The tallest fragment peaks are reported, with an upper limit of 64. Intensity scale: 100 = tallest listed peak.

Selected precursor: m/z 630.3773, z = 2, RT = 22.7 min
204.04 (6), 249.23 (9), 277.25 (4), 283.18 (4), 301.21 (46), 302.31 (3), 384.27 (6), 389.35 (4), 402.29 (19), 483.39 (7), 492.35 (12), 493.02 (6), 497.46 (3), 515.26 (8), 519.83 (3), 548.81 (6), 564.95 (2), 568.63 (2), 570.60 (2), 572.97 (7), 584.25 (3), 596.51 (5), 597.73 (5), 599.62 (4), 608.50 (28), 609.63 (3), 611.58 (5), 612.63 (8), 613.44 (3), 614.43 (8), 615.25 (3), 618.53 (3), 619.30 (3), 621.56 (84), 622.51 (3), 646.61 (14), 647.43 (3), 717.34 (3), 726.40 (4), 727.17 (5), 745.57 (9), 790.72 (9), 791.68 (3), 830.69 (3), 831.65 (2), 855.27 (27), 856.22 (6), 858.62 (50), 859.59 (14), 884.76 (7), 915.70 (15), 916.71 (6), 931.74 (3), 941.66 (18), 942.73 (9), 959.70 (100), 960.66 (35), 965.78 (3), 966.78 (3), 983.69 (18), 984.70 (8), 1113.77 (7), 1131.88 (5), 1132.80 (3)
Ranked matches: {"YIVNRVLTPGK": "99%"}
Monoisotopic mass: 1258.7398 Da
Precursor error: +0.2 ppm
Bonds covered: 7 of 10
From protein: Uncharacterized protein YozC (yozC, O31848)
Organism: Bacillus subtilis
Neutral mass: 1258.740 Da
Fragment matches: a2 249.23; b2 277.25; y3-H2O 283.18; y3 301.21; y4-H2O 384.27; y4 402.29; y9++ 492.35; y5-H2O 497.46; y6-H2O 596.51; y6 614.43; y6 isotope 615.25; precursor-H2O++ 621.56; b5 646.61; b5 isotope 647.43; b6 745.57; b7 858.62; b7 isotope 859.59; y8 884.76; b8-H2O 941.66; b8-H2O isotope 942.73; b8 959.70; b8 isotope 960.66; y9 983.69; y9 isotope 984.70; b10 1113.77

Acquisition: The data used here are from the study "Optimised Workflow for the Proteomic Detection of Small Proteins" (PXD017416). This sample is of Bacillus subtilis subsp. subtilis str. 168 origin. Experimental condition: strain: 168 trp+; material: cells (intracellular proteins); extract: Lys-C digest; method: LTQ Orbitrap Elite, CID. Fragmentation | CID. The fragment scans are low resolution (about ±0.5 m/z).